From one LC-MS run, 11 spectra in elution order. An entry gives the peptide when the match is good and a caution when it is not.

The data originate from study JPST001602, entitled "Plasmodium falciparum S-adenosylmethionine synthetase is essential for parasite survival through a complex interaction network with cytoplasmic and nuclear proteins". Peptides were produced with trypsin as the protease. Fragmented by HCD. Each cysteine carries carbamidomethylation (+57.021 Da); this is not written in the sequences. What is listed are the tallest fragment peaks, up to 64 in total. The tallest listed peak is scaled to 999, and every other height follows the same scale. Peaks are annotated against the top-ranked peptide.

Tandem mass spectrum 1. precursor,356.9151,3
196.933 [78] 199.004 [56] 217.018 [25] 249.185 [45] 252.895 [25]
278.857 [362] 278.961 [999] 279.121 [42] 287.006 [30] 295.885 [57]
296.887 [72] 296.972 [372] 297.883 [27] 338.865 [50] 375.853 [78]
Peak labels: no ion series assigned
First choice: unknown

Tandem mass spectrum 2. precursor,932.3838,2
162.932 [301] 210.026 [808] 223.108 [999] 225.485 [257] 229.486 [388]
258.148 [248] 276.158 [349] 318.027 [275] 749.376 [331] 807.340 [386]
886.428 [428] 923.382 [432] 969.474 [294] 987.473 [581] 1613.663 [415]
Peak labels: no ion series assigned
First choice: no reliable match

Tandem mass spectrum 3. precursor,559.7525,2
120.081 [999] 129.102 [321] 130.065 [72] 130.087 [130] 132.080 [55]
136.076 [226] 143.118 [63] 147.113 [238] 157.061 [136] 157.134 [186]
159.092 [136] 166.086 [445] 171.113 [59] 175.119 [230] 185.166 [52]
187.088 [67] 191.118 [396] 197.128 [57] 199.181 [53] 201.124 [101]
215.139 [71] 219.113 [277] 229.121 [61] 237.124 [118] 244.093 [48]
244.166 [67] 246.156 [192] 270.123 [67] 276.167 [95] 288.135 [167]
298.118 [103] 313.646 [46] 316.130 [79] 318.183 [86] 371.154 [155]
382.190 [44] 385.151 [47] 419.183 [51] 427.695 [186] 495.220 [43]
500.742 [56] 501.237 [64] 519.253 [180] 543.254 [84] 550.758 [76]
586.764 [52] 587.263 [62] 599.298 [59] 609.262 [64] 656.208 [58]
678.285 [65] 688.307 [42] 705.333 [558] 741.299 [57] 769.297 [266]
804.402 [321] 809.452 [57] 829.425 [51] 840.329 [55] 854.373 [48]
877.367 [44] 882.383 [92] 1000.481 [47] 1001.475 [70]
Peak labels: no ion series assigned
First choice: no peptide assigned

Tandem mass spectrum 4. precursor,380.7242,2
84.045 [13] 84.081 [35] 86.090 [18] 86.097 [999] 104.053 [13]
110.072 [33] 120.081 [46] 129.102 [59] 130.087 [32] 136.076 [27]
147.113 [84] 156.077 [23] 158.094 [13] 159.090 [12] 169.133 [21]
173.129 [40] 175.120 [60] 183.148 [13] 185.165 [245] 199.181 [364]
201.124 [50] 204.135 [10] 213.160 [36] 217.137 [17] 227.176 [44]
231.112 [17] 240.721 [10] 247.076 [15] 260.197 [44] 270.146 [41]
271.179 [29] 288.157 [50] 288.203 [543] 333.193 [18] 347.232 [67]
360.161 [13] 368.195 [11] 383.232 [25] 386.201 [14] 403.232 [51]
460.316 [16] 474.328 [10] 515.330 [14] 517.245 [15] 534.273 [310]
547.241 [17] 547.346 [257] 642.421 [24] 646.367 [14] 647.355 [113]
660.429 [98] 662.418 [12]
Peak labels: y1 +K at 147.113, y2 +G at 204.135, y5 +QAM at 534.273, y6 +L at 647.355, b2 +IL at 227.176, y1-H2O at 129.102, y1-NH3 at 130.087, y5-NH3 at 517.245, a2 at 199.181, immonium Q-NH3 at 84.045, immonium K-NH3 at 84.081, immonium L/I at 86.097, immonium M at 104.053
First choice: ILQAMGK - very weak, 25%

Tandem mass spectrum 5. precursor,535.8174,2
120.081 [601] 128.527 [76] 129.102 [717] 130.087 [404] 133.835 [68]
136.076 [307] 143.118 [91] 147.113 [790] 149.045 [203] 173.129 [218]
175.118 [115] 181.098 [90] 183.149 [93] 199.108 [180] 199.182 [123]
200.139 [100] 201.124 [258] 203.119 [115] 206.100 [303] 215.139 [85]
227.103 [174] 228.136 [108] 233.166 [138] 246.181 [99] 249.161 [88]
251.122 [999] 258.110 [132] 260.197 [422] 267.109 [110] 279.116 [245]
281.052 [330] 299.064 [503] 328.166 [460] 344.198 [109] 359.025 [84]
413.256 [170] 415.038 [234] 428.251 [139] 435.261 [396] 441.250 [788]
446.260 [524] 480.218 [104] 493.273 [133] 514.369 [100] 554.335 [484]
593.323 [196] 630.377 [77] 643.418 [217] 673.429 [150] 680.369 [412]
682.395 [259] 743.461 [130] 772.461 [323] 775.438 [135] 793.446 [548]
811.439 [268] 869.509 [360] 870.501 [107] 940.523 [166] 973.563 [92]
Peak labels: y1 +K at 147.113, y2 +I at 260.197, y5 +IEQ at 630.377, y6 +L at 743.461, b4 at 328.166, b5 +L at 441.250, b6 +I at 554.335, b8 +EQ at 811.439, y1-H2O at 129.102, y1-NH3 at 130.087, a5 at 413.256
First choice: GAQALIEQIK - very weak, 35% or LSPEELLLR picked at isotope +1 - very weak, 30%
Probable co-eluting peptide: MFLSFPTTK, charge 2, m/z 536.28; its peaks: b2 at 279.116, y4 at 446.260, y6 at 680.369, y7 at 793.446, y8 at 940.523

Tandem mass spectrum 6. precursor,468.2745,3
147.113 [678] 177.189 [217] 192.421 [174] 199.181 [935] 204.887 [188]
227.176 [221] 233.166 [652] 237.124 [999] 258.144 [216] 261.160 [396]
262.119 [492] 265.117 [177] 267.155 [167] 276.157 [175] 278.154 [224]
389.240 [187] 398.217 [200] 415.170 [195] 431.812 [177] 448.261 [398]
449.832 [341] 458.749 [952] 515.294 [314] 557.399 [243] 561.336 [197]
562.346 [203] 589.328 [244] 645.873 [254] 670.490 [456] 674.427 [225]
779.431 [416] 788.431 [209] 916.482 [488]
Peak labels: y1 +K at 147.113, y2 +E at 276.157, y3 +L at 389.240, y6 +NYL at 779.431, y7 +H at 916.482, y7++ at 458.749, y8++ +L at 515.294, b2 +IL at 227.176, y2-H2O at 258.144, a2 at 199.181, int. FLH at 398.217, int. HNY at 415.170
First choice: ILFLHNYLLEK - strong, 95%
PTMs: none; Backbone bonds with an ion: 7 of 10

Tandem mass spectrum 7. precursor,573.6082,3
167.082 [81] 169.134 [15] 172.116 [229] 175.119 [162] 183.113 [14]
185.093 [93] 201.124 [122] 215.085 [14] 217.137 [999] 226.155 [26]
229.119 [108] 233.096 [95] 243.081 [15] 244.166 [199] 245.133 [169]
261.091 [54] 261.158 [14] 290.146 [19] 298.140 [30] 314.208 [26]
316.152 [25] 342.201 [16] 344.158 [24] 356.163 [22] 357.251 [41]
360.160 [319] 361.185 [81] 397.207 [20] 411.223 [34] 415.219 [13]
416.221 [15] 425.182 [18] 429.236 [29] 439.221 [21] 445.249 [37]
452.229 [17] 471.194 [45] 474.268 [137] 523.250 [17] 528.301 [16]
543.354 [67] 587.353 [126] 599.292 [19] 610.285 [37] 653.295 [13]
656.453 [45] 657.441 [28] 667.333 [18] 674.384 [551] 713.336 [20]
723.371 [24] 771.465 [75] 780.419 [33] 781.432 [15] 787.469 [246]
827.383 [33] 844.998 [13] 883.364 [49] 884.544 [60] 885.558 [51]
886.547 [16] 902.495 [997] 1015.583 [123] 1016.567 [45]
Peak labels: y2 +NK at 261.158, y4 +FD at 523.250, y5 +S at 610.285, y6 +L at 723.371, b2 +ME at 261.091, b8 at 883.364, b2-H2O at 243.081, a2 at 233.096
First choice: MEAHDIADILSFDNK - moderate, 80%

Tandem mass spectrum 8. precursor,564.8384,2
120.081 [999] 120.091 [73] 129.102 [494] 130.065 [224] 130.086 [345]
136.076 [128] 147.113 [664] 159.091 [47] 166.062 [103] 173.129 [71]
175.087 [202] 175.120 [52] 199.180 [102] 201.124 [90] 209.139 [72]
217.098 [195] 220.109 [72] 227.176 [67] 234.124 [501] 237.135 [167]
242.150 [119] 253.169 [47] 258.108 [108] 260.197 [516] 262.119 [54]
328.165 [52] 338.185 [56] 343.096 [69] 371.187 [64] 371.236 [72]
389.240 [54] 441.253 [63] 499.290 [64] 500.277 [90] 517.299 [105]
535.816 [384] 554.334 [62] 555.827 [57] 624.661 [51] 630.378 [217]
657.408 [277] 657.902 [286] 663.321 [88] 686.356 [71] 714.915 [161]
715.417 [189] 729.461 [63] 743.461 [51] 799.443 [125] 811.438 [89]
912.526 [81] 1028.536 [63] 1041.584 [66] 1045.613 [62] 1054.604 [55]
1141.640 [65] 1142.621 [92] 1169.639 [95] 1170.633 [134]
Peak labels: y1 +K at 147.113, y2 +L at 260.197, y3 +E at 389.240, y4 +Q at 517.299, y5 +I at 630.378, b2 +LQ at 242.150, b4 +KE at 499.290, y1-H2O at 129.102, y1-NH3 at 130.086, y4-NH3 at 500.277, p-H2O++ at 555.827
First choice: LQKEIQELK - weak, 50% or LQEKIQELK - very weak, 35%

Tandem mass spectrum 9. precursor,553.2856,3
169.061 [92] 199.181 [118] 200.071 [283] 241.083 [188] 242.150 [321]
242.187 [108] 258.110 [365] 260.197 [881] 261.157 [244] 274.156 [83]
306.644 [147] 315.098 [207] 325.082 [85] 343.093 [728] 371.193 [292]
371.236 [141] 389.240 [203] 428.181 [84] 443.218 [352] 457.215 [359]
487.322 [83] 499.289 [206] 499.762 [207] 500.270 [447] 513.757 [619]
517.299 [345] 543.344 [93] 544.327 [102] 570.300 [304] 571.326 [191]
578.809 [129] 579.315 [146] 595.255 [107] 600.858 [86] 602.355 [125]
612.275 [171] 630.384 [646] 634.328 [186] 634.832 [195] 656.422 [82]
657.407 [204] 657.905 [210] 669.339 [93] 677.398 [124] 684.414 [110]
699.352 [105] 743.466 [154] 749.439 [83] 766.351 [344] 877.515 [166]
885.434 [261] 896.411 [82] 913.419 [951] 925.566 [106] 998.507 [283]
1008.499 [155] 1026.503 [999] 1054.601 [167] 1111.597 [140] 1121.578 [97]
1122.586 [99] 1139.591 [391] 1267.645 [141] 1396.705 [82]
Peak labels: y2 +NK at 261.157, y4 +IL at 487.322, y5 +D at 602.355, b12++ at 699.352, b2-NH3 at 169.061
First choice: ANNIHMDIFDILNK - very weak, 30%

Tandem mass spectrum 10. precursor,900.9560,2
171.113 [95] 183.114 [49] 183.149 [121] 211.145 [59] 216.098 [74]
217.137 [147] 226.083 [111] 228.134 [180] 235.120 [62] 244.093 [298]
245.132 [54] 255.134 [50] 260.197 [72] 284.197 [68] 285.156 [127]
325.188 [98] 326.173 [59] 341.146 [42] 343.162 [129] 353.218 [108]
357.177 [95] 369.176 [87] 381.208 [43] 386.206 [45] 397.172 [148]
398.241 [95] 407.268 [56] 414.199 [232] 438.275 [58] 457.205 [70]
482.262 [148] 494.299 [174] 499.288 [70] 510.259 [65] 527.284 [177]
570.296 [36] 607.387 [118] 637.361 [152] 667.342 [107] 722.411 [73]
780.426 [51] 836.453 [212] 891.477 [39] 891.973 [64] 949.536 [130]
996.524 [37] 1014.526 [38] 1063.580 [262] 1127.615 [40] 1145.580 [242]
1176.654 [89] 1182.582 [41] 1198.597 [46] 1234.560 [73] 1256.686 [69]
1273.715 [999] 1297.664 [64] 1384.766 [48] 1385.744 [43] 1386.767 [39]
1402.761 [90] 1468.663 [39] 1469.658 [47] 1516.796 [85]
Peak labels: no ion series assigned
First choice: no confident match
Several fragments fit a peptide of similar m/z: LGINEPININDISFIK, charge 2, m/z 900.50; its peaks: b2 at 171.113, y2 at 260.197, b3 at 284.197, b4 at 398.241, y3 at 407.268, y4 at 494.299, b5 at 527.284, y6 at 722.411, y7 at 836.453, y8 at 949.536, y9 at 1063.580, y11 at 1273.715, y12 at 1402.761, y13 at 1516.796

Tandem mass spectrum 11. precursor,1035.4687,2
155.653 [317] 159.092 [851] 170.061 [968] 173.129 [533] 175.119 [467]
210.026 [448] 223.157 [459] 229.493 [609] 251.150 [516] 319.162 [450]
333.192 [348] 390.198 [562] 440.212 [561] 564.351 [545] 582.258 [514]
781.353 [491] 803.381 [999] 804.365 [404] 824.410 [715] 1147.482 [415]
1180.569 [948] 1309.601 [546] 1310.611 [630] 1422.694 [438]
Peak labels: no ion series assigned
First choice: no peptide assigned